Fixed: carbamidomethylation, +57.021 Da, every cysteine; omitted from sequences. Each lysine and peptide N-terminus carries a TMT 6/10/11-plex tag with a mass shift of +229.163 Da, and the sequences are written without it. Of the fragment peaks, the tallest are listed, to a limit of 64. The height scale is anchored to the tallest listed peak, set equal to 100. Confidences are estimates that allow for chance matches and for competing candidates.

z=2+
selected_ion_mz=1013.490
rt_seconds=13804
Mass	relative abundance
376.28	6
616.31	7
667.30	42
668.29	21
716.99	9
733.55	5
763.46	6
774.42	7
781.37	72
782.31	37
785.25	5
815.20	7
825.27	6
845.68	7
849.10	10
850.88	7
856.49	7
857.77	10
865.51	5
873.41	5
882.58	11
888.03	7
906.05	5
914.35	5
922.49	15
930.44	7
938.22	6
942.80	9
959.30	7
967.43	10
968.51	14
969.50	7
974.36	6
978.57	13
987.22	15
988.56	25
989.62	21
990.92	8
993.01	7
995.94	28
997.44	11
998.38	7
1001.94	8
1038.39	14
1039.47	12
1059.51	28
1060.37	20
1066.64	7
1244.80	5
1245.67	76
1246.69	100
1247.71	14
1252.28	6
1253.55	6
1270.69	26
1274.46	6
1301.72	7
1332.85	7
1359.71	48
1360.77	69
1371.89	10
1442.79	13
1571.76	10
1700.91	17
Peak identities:
y6 667.30
y6 M+1 668.29
y7-H2O 763.46
b5 774.42
y7 781.37
y7 M+1 782.31
y8 967.43
b7 988.56
y9 1038.39
b8 1059.51
b8 M+1 1060.37
b9 1245.67
b10 1359.71
Interpretation: NGPIYDVAWNPSSTEF, 65%

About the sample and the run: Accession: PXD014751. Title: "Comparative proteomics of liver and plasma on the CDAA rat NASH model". The sample comes from Rattus norvegicus. Sample conditions: strain: Han Wistar (RjHan:WI); time: 12 weeks on diet; diet: CDAA and CSAA animals mixed in one TMT plex. Protease: trypsin. The fragmentation method was CID, and the measurements were made on Orbitrap Fusion Lumos. MS2 resolution: low (0.5 m/z tolerance).